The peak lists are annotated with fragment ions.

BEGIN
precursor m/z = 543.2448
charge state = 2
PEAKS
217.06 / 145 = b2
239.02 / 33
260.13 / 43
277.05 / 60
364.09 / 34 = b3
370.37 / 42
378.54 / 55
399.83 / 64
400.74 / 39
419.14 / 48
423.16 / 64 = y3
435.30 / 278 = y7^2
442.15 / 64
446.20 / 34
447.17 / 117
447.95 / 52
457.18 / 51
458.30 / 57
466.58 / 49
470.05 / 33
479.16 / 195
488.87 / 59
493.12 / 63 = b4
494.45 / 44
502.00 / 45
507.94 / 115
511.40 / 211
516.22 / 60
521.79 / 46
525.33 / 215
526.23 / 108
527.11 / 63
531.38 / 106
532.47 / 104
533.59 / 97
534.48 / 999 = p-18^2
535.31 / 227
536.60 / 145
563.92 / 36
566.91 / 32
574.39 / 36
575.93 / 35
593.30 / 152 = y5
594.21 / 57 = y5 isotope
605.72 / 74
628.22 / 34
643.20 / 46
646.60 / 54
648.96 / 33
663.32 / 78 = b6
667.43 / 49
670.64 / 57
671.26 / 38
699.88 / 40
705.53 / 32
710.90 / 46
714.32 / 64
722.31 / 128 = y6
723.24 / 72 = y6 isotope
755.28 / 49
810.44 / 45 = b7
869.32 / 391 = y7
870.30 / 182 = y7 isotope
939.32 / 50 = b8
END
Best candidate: SEFEGLM[+15.9949]EK (prob. 0.99)
Calculated monoisotopic mass: 1084.4747 Da | Mass error: +0.3 ppm | Intensity explained: 44% | Bonds covered: 6 of 8 | Observed mass: 1084.475 Da

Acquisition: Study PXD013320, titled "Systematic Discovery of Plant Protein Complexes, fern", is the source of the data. The sample was sourced from Ceratopteris richardii. Conditions of this sample: run type: fraction series; material: frond extract; extract: native extract, size exclusion chromatography. For digestion, trypsin was used. MS/MS acquired on Orbitrap Fusion. MS2 resolution: low (0.5 m/z tolerance).